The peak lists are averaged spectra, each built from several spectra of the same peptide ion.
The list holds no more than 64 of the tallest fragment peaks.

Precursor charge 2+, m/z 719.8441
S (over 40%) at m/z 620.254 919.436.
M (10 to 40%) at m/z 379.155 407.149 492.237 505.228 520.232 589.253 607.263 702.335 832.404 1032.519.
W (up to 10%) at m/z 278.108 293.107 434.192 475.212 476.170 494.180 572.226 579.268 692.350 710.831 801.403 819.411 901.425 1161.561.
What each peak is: 434.192 y4, 505.228 y5, 620.254 y6, 832.404 y8, 919.436 y9, 1032.519 y10, 1161.561 y11, 278.108 b3, 407.149 b4, 520.232 b5, 607.263 b6, 819.411 b8, 901.425 y9-H2O, 589.253 b6-H2O, 702.335 b7-H2O, 801.403 b8-H2O, 379.155 a4, 492.237 a5, 579.268 a6, 710.831 parent-H2O 2+, 293.107 int YE
Proposed sequence: GGYEISIVDASDGR
Conf.: 99%
Modified residues: none | Calculated mass: 1437.6736 Da | Intensity explained: 93% | Backbone bonds with an ion: 7 of 13 | Source protein: Cytochrome f (petA, P46617) | Order not fixed by the main ion series: G1-Y3, I7-V8, S11-R14

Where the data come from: Sample source (organism): Zea mays. Fragmentation type: CID.